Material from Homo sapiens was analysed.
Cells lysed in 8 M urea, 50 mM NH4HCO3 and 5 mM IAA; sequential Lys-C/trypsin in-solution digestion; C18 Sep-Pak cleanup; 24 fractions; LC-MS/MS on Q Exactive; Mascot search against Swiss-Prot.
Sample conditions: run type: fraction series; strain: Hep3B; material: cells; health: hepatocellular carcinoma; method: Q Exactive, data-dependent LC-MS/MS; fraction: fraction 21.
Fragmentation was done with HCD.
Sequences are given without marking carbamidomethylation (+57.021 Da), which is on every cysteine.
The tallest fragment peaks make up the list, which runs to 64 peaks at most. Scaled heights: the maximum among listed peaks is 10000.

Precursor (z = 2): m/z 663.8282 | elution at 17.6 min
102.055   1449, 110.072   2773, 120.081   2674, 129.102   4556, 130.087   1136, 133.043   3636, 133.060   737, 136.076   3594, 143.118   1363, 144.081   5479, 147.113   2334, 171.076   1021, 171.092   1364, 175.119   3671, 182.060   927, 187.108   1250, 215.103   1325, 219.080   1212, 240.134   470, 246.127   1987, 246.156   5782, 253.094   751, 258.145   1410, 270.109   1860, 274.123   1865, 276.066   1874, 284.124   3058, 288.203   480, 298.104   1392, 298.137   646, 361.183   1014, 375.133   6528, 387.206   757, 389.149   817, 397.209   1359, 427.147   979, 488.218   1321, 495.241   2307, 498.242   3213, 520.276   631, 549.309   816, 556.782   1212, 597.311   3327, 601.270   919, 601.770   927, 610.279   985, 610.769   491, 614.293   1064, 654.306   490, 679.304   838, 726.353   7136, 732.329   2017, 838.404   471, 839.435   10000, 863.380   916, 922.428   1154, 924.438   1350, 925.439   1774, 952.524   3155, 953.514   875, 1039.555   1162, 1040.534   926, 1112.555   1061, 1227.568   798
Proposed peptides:
1. VDCIIEVHDAR, 0.99
Modifications: only the fixed ones | Molecular formula: C55H91N17O19S | Calculated mass: 1325.6398 Da | Error: +1.6 ppm | Share of listed intensity explained: 54% | Bonds covered: 10 of 10 | Protein match: Mitochondrial ribosome-associated GTPase 1 (MTG1, Q9BT17) | Measured neutral mass: 1325.642 Da
Peak labels: 175.119 y1; 246.156 y2; 361.183 y3; 498.242 y4; 597.311 y5; 726.353 y6; 839.435 y7; 952.524 y8; 1112.555 y9; 556.782 y9++; 614.293 y10++; 215.103 b2; 375.133 b3; 488.218 b4; 187.108 a2; 246.127 CI-CO internal; 253.094 HD internal; 274.123 CI internal; 276.066 DC internal; 387.206 CII internal; 389.149 DCI internal; 102.055 imm. E; 110.072 imm. H; 133.043 imm. C(cam)